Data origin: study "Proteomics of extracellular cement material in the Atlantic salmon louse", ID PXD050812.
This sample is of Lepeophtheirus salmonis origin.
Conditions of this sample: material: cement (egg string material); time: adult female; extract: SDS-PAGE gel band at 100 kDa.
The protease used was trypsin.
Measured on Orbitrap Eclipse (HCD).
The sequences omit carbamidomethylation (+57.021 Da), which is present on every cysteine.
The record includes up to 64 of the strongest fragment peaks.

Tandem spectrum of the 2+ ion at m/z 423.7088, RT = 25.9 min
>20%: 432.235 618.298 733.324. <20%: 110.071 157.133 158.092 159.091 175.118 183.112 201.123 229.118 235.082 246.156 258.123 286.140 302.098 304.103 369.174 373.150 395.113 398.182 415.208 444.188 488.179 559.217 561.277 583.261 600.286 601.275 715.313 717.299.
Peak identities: 175.118 [y1 +R]; 246.156 [y2 +A]; 432.235 [y3 +W]; 561.277 [y4 +E]; 618.298 [y5 +G]; 733.324 [y6 +D]; 229.118 [b2 +ID]; 286.140 [b3 +G]; 158.092 [y1-NH3]; 415.208 [y3-NH3]; 600.286 [y5-H2O]; 601.275 [y5-NH3]; 715.313 [y6-H2O]; 201.123 [a2]; 258.123 [internal WA]; 302.098 [internal DGE]; 373.150 [internal GEW]; 444.188 [internal GEWA]; 488.179 [internal DGEW]; 159.091 [imm. W]
Candidate sequences: {"IDGEWAR": "99%"}
Calculated monoisotopic mass: 845.4032 Da
Precursor mass error: -0.1 ppm
Share of listed intensity explained: 91%
Bond coverage: 6 of 6
Precursor neutral mass: 845.403 Da
Order not fixed by the main ion series: none